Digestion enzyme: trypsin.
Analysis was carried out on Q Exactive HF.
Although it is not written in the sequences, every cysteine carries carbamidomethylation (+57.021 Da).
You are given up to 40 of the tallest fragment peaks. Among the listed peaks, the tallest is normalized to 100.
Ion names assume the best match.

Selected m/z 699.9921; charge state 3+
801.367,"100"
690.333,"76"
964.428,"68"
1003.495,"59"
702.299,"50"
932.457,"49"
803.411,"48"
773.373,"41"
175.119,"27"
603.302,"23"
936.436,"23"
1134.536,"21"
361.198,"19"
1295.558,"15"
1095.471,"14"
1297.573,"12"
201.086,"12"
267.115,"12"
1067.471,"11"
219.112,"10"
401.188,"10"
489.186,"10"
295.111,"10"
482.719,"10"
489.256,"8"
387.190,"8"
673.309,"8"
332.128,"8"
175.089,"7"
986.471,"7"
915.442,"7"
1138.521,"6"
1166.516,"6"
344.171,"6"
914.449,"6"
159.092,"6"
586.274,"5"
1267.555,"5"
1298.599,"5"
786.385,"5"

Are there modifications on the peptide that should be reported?
No, nothing to report.

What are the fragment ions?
{"y1 +R": 175.119, "y2 +W": 361.198, "y3 +Q": 489.256, "y4 +N": 603.302, "y5 +S": 690.333, "y6 +L": 803.411, "y7 +E": 932.457, "y8 +A": 1003.495, "y9 +M": 1134.536, "b4": 489.186, "b7 +VGG": 702.299, "b8 +V": 801.367, "b8++": 401.188, "b9 +Y": 964.428, "b9++": 482.719, "b10 +M": 1095.471, "b11 +A": 1166.516, "b12 +E": 1295.558, "y2-NH3": 344.171, "y4-NH3": 586.274, "y5-NH3": 673.309, "y6-NH3": 786.385, "y7-H2O": 914.449, "y8-NH3": 986.471, "a8": 773.373, "a9": 936.436, "a10": 1067.471, "a12": 1267.555, "int. AE": 201.086, "int. YM-CO": 267.115, "int. YM": 295.111, "int. MAE": 332.128, "imm(W)": 159.092}

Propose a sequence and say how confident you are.
CRGDVGGVYMAELSNQWR
Match probability: 0.99